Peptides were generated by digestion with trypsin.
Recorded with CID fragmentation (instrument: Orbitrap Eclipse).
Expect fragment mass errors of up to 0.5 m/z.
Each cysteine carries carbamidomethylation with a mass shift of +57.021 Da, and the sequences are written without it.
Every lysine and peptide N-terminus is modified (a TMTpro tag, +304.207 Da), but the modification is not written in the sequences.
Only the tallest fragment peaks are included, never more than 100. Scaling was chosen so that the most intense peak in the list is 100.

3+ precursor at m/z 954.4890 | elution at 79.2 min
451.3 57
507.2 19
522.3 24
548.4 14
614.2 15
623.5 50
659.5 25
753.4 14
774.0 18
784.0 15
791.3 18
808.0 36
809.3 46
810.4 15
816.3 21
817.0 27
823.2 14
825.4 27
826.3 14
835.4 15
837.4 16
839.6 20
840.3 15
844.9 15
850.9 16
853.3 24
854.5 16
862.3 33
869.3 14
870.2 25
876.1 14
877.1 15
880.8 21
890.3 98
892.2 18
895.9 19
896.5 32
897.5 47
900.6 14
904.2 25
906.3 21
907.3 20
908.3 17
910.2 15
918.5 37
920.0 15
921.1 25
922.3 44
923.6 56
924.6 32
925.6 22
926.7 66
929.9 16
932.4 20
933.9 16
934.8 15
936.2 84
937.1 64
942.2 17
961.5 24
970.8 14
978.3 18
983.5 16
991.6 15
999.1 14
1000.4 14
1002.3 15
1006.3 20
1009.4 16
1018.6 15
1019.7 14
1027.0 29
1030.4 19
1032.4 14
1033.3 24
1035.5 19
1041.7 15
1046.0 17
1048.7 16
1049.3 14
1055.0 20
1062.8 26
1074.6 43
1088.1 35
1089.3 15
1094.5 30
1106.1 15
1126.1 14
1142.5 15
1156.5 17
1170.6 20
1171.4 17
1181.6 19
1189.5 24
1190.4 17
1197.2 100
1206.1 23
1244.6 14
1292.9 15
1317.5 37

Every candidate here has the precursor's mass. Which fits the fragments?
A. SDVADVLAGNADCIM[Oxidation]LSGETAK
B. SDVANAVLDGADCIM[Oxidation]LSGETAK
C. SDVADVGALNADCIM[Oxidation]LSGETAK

SDVANAVLDGADCIM[Oxidation]LSGETAK, listed as B. Matched b and y ions: 12 for A, 17 for B and 13 for C.

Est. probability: 0.99
Ions assigned: {"451.3": "y1", "522.3": "y2", "623.5": "y3", "809.3": "y5", "896.5": "y6", "1009.4": "y7", "1156.5": "y8", "1000.4": "y16(2+)", "507.2": "b2", "862.3": "b6", "961.5": "b7", "1074.6": "b8", "1189.5": "b9", "1317.5": "b11", "926.7": "b15(2+)", "983.5": "b16(2+)", "1170.6": "b20(2+)", "1206.1": "b21(2+)", "1197.2": "b21-18(2+)", "659.5": "b11(2+) or b4-18", "791.3": "b5 or y5-18", "1027.0": "b17(2+) or y17-18(2+)", "810.4": "y5 13C", "1190.4": "b9 13C"}